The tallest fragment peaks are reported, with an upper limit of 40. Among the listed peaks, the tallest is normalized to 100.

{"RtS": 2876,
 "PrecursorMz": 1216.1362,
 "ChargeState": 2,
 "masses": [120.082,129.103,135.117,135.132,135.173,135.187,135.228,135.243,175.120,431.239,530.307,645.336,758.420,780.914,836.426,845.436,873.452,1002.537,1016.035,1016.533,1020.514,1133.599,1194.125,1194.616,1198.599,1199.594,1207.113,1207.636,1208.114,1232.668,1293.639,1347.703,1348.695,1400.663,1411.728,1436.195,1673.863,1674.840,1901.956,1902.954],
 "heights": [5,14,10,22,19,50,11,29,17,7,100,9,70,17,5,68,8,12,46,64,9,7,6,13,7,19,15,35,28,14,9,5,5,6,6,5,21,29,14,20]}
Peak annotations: 175.120 [y1], 431.239 [y4], 530.307 [y5], 645.336 [y6], 758.420 [y7], 873.452 [y8], 1020.514 [y9], 1133.599 [y10], 1232.668 [y11], 1347.703 [y12], 780.914 [y14++], 845.436 [y15++], 1016.035 [y18++], 1199.594 [b11], 1673.863 [b15], 1901.956 [b17], 836.426 [y15-H2O++], 1207.113 [precursor-H2O++], 1207.636 [precursor-NH3++], 120.082 [F immonium], 1016.533 [y18++ iso1], 1348.695 [y12 iso1], 1902.954 [b17 iso1]
First choice: ATLDLLDEGRDVLFDIDVQGAR
ID confidence: high, 99%
Monoisotopic mass: 2430.2391 Da; Precursor mass error: +7.7 ppm; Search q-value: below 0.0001; Measured neutral mass: 2430.258 Da; Order not fixed by the main ion series: A1-D4, L5-D7, G9-R10, Q19-A21

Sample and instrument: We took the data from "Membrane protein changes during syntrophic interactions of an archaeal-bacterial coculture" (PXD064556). The study covers Nitratidesulfovibrio vulgaris str. Hildenborough and Methanococcus maripaludis S2. Sample conditions: material: whole cells; medium: CCMA medium, anaerobic, 37 °C; time: stationary phase. The peptides result from digestion with trypsin. MS instrument: Orbitrap Exploris 480 | fragmentation: HCD.